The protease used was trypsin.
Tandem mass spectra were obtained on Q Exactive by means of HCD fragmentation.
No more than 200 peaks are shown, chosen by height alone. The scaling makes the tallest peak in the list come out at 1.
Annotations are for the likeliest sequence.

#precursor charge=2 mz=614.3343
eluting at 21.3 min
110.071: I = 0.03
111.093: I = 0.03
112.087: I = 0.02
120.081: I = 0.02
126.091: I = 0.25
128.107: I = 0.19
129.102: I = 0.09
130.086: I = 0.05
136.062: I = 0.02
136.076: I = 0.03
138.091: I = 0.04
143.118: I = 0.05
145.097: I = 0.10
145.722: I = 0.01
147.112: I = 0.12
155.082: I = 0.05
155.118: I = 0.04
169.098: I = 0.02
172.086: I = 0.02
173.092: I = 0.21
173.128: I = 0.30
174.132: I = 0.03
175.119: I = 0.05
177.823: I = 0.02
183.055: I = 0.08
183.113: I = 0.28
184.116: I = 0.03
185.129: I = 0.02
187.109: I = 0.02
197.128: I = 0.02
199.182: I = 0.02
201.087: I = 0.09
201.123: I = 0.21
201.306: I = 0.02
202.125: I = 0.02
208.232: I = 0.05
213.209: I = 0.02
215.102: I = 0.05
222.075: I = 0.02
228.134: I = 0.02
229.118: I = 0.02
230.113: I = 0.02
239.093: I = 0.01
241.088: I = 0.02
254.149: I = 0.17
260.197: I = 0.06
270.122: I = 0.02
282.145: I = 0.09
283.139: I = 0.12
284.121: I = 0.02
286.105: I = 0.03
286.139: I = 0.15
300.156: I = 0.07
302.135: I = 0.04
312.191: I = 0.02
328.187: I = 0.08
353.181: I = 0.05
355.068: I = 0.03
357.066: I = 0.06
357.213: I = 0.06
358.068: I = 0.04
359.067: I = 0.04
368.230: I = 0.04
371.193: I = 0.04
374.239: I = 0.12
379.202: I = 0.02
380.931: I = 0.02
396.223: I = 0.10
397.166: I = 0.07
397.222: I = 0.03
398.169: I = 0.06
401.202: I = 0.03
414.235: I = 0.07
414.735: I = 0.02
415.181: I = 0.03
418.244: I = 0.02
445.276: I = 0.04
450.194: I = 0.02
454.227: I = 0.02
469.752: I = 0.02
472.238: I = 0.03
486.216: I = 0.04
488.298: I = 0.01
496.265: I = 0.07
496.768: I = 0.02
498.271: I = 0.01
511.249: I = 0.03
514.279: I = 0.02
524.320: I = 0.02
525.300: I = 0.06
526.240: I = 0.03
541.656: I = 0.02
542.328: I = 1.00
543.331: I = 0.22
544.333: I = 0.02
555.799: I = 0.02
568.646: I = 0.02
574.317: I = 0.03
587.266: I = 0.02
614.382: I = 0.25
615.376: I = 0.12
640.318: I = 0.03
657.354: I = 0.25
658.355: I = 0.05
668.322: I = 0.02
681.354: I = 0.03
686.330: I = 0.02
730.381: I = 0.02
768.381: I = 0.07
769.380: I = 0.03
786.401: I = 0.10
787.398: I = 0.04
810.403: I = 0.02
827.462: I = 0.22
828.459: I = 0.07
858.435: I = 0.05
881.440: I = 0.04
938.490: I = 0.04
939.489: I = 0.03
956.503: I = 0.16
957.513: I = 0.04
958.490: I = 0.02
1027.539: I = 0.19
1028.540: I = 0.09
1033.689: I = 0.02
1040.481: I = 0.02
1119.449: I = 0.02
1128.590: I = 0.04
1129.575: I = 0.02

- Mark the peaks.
  y1 147.11; y2 260.20; y3 374.24; y4 445.28; y5 542.33; y6 657.35; y7 827.46; y7^2 414.24; y8 956.50; y9 1027.54; y9^2 514.28; y10 1128.59; b2 201.12; b4 401.20; b6 686.33; y1-H2O 129.10; y1-NH3 130.09; y3-NH3 357.21; y5-NH3 525.30; y8-H2O 938.49; y8-H2O^2 469.75; b2-H2O 183.11; b3-H2O 254.15; b6-H2O 668.32; a2 173.13; TA-CO internal 145.10; TA-H2O internal 155.08; PA internal 169.10; TA internal 173.09; AE internal 201.09; NL internal 228.13; EK[Acetyl]-H2O internal 282.15; PAN internal 283.14; DPA internal 284.12; K[Acetyl]D internal 286.14; EK[Acetyl] internal 300.16; TAE internal 302.14; AEK[Acetyl]-H2O internal 353.18; AEK[Acetyl] internal 371.19; PANL internal 396.22; DPAN internal 398.17; EK[Acetyl]D internal 415.18; K[Acetyl]DPA internal 454.23; TAEK[Acetyl] internal 472.24; AEK[Acetyl]D internal 486.22; imm. K(ac)-NH3 126.09; imm. K(ac) 143.12; a2+i 174.13; b2-H2O+i 184.12; b2+i 202.13; y7^2+i 414.74; y5+i 543.33; y5+2i 544.33; y6+i 658.36; y7+i 828.46; y8-H2O+i 939.49; y8+i 957.51; y9+i 1028.54

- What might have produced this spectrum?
  VTAEK[Acetyl]DPANLK, probability 90%

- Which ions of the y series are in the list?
  y1, y2, y3, y4, y5, y6, y7, y8, y9 and y10.

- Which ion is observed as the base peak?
  At m/z 542.328 the ion is y5, which denotes the last 5 residues (PANLK), charge 1+.

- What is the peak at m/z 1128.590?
  The ion y10 gives the peak at m/z 1128.590; it corresponds to the last 10 residues (TAEKDPANLK), charge 1+.